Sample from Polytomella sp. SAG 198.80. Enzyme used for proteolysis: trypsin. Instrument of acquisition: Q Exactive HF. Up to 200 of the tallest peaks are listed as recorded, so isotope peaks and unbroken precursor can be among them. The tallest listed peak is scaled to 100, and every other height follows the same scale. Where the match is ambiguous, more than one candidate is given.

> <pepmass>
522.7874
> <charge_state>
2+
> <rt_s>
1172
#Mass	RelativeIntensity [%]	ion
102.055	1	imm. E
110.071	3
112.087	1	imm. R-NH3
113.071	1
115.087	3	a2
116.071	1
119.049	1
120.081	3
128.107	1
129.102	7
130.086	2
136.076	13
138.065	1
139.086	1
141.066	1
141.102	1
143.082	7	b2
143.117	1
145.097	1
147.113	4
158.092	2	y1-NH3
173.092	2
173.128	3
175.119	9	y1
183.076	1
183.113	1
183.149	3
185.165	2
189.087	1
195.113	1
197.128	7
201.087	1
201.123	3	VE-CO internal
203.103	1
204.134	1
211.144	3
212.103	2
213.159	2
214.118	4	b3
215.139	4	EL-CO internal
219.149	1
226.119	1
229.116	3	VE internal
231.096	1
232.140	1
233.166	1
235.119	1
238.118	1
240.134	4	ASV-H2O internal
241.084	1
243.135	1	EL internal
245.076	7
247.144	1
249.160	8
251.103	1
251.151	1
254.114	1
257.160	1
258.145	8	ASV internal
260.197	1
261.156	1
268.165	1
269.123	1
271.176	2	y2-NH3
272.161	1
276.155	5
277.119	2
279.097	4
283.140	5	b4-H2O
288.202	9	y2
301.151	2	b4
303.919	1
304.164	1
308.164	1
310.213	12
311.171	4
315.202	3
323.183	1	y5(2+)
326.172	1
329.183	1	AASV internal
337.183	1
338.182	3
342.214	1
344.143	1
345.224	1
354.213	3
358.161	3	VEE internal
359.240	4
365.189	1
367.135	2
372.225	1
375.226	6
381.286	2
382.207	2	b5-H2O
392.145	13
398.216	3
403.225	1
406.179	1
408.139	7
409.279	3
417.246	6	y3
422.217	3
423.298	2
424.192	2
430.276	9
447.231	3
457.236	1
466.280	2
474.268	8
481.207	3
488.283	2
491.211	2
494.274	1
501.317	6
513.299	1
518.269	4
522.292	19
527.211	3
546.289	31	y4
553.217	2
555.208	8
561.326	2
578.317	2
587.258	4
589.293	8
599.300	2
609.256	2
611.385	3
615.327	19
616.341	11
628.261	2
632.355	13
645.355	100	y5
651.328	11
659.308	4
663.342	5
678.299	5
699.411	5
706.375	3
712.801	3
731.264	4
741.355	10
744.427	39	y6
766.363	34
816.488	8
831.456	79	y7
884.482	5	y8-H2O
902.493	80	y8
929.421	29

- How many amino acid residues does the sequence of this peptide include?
  10 residues.

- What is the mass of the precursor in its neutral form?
  Neutral mass: 1043.560 Da; formula: (m/z − 1.00728) × 2.

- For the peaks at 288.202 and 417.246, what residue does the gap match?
  It works out to 129.044, which fits glutamate (E) (residue mass 129.043).

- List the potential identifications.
  AAASVVEELR, 99%

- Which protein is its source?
  Uncharacterized protein (PPAR00522_LOCUS16029, A0A6U0XHU4, Polytomella parva), residues 199 to 208.